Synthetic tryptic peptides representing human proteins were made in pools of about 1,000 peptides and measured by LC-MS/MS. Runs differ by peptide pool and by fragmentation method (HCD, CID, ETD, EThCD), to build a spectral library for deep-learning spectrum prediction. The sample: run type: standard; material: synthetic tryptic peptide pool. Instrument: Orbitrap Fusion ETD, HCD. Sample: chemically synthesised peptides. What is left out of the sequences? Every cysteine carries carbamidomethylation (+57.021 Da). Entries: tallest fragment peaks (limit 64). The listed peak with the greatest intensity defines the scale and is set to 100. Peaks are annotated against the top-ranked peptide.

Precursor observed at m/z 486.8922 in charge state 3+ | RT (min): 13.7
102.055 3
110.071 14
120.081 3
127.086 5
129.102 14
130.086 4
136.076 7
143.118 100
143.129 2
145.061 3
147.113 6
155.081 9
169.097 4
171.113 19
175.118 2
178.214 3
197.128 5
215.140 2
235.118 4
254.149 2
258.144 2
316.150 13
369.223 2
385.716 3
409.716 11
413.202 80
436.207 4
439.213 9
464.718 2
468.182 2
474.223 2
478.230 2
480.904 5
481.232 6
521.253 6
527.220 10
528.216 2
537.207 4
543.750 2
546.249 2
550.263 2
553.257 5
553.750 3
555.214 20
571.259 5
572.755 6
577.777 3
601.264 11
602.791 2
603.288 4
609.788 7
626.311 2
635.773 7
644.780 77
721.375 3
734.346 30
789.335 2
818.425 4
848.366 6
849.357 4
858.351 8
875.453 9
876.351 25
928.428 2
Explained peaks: 316.15 y3, 413.20 y4, 550.26 y5, 734.35 y7, 436.21 y8²⁺, 928.43 y9, 464.72 y9²⁺, 572.76 y11²⁺, 601.26 y12²⁺, 644.78 y13²⁺, 171.11 b2, 258.14 b3, 635.77 y13-H2O²⁺, 143.12 a2, 145.06 internal SG, 169.10 internal PA, 235.12 internal HP, 102.06 Imm-E, 110.07 Imm-H
Possible sequences:
1. GISGSEGHPSHPPAE, 0.99
Modifications: none
Formula: C61H91N19O23
Monoisotopic mass: 1457.6535 Da
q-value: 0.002
Measured neutral mass: 1457.655 Da
Termini: one end was not made by the enzyme